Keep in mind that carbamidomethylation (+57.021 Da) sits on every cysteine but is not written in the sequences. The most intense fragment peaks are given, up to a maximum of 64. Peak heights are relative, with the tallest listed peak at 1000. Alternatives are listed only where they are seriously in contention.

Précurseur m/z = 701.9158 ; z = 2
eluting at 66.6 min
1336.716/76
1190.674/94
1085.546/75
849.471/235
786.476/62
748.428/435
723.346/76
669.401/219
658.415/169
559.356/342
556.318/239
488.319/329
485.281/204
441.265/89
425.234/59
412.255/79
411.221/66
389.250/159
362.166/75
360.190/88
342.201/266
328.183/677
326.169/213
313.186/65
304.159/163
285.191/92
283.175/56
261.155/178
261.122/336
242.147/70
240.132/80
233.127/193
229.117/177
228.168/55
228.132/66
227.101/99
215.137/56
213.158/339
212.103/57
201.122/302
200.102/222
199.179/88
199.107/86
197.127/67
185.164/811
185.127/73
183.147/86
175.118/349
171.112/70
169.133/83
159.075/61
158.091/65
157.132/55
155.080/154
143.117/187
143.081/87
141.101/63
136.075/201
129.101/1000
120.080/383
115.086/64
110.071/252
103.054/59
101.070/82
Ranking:
1. VIDLLTPYVKGGK	99%
Molecular formula: C66H111N15O18
Monoisotopic mass: 1401.8232 Da
Precursor mass error: -4.3 ppm
Explained intensity: 45%
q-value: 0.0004
Protein: ATP synthase subunit beta (atpD, P0A300)
Protein positions: 147-159
Species: Streptomyces coelicolor
Measured neutral mass: 1401.817 Da
Annotation:
- 129.101: y1-H2O
- 136.075: imm(Y)
- 185.164: a2
- 213.158: b2
- 261.155: y3
- 285.191: int. VKG
- 328.183: b3
- 342.201: int. IDL
- 360.190: int. PYV
- 362.166: int. TPY
- 389.250: y4
- 425.234: y8(2+)
- 441.265: b4
- 488.319: y5
- 748.428: y7
- 849.471: y8
- 1190.674: y11

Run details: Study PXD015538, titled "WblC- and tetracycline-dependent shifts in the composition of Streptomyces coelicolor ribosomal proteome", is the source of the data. Derived from Streptomyces coelicolor A3(2). Recorded for this sample: strain: A3(2); material: 70S ribosome fraction; genotype: wblC deletion mutant; treatment: tetracycline; dose: 0.25 µg/ml; time: 2 h. The enzyme used for digestion was trypsin. Acquisition details: instrument Q Exactive, fragmentation HCD.